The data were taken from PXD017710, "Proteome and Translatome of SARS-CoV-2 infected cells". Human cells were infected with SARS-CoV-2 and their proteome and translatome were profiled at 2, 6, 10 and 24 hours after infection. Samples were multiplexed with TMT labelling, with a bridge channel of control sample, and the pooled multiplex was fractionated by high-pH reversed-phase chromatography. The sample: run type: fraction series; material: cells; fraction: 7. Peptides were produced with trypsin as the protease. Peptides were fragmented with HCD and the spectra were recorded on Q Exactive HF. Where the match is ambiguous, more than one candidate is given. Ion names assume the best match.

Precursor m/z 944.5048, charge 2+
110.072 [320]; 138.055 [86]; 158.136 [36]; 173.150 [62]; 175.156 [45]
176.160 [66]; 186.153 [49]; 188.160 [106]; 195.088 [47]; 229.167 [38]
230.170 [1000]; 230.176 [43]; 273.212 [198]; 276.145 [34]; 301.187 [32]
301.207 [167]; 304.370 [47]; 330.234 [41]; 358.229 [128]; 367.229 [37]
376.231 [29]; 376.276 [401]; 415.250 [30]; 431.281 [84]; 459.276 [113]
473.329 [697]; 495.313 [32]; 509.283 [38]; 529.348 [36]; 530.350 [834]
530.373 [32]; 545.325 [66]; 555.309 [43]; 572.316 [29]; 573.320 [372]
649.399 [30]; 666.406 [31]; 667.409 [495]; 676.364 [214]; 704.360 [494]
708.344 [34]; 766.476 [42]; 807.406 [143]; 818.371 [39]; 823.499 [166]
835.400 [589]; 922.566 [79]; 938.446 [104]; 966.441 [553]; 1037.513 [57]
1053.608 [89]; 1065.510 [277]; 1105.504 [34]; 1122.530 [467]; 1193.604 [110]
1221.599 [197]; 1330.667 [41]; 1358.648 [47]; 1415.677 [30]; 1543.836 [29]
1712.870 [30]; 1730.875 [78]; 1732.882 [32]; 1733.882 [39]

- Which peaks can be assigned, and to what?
  imm H (110.072); HG internal (195.088); whole tag (230.170); a1 (273.212); b1 (301.207); a2 (330.234); b2 (358.229); y1 (376.276); a3 (431.281); b3 (459.276); y2 (473.329); y3 (530.350); a4 (545.325); b4-H2O (555.309); b4 (573.320); y4-H2O (649.399); y4 (667.409); a5 (676.364); b5 (704.360); b12²⁺ (708.344); y5 (766.476); a6 (807.406); b6-NH3 (818.371); y6 (823.499); b6 (835.400); y7 (922.566); a7 (938.446); b7 (966.441); a8 (1037.513); y8 (1053.608); b8 (1065.510); b9-NH3 (1105.504); b9 (1122.530); a10 (1193.604); b10 (1221.599); a11 (1330.667); b11 (1358.648); b12 (1415.677)

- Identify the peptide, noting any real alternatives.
  [TMT6plex]-AGTNMMMVGVHGPK[TMT6plex] [0.99]

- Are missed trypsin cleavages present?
  No.